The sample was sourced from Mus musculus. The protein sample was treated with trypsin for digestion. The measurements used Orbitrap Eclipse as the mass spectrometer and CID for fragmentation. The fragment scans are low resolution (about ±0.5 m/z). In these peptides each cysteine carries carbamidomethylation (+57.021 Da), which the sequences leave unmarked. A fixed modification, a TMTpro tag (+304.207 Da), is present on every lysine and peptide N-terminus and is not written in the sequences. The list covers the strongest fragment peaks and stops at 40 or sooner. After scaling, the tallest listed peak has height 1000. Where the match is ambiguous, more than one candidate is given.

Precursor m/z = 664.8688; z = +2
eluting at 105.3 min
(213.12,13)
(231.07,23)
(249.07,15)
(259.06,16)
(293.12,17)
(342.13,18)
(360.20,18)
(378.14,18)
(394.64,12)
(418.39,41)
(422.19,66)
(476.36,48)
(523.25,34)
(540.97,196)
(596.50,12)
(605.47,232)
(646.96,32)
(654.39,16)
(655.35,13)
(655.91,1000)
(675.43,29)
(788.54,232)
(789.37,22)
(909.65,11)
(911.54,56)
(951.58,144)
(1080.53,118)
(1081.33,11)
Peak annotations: 249.07 (y2), 378.14 (y3), 540.97 (y4), 911.54 (y8), 418.39 (b1), 675.43 (b4), 788.54 (b5), 951.58 (b6), 1080.53 (b7), 231.07 (y2-H2O), 523.25 (y4-H2O), 655.91 (precursor-H2O^2), 789.37 (b5 iso1)
Leading candidate: ISGLIYEET, probability 0.99
PTMs: only the fixed ones
Mass error: +2.6 ppm
Backbone bonds with an ion: 5 of 8
Peptide ends: one end was not made by the enzyme
Residues the ladder does not order: S2-L4, E8-T9